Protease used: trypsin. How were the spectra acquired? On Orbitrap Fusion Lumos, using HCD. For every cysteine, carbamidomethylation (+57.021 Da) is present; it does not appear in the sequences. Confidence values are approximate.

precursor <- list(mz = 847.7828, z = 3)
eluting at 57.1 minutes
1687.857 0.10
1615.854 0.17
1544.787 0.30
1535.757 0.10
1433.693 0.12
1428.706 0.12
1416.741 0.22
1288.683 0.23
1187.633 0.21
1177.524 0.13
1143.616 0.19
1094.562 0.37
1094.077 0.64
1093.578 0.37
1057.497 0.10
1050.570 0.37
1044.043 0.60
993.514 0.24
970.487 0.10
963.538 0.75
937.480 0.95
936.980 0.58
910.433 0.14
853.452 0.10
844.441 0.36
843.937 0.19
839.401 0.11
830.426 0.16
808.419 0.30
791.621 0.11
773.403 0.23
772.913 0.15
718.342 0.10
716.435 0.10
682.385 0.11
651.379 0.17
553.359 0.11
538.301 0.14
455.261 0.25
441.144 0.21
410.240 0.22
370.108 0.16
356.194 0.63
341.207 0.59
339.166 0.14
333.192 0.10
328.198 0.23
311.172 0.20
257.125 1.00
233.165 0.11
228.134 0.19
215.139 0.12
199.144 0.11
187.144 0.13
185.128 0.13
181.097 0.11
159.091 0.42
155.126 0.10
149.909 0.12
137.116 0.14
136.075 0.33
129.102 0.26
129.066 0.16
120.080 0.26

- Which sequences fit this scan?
    AGQVVTIWAAGAGATHSPPTDLVWK[+8.0142] (prob. 99%)

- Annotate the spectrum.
  257.125  b(3)
937.480  b(20)++
963.538  y(8)
1094.077  y(21)++ 13C
356.194  b(4)
1044.043  y(20)++
341.207  y(2)
936.980  y(18)++
159.091  imm(W)
1093.578  y(21)++
1050.570  y(9)
844.441  y(17)++ 13C
808.419  y(16)++
1544.787  y(15)
455.261  b(5)
993.514  y(19)++
328.198  a(4)
1288.683  y(11)
1416.741  y(13)
1187.633  y(10)
228.134  int QV
843.937  y(17)++
651.379  b(7)-H2O
129.066  b(2)
339.166  b(4)-NH3
137.116  y(1)-H2O
538.301  b(6)-H2O
187.144  int TI-CO
215.139  int TI
553.359  y(4)
199.144  int VV
155.126  y(1)

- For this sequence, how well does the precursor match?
  The calculated value is m/z 847.7828, and the resulting error is -0.1 ppm.

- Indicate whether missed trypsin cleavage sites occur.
  None were missed.

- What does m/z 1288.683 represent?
  What appears at m/z 1288.683 is y(11), namely the last 11 residues (THSPPTDLVWK), charge 1+.